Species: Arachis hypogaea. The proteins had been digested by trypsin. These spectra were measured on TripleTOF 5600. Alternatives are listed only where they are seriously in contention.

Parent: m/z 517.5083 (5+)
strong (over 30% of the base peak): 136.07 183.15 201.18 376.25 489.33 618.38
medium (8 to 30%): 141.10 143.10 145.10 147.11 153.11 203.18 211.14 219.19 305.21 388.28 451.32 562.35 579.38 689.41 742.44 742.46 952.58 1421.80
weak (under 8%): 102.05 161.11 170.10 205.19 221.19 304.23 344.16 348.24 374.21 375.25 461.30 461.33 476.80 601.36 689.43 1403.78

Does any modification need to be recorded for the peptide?
Yes, it bears an iTRAQ 8-plex tag on the N-terminus, an iTRAQ 8-plex tag on K8 and an iTRAQ 8-plex tag on K15.

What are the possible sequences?
[+304.2054]-AIEANEGK[+304.2054]PLPLYQK[+304.2054] (confidence 0.99)

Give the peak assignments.
b1	376.25
b2	489.33
internal-PL-CO	183.15
b3	618.38
imm(Y)	136.07
y1	451.32
intact tag	305.21
internal-PL	211.14
y2-NH3	562.35
y2	579.38
y3	742.44
b8	1421.80
y5	952.58
b4	689.41
a2	461.33
b8-H2O	1403.78
imm(E)	102.05
y5(2+)	476.80

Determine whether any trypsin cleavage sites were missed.
Count: 0.

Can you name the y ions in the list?
y1, y2, y3 and y5.

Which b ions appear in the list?
b1, b2, b3, b4 and b8.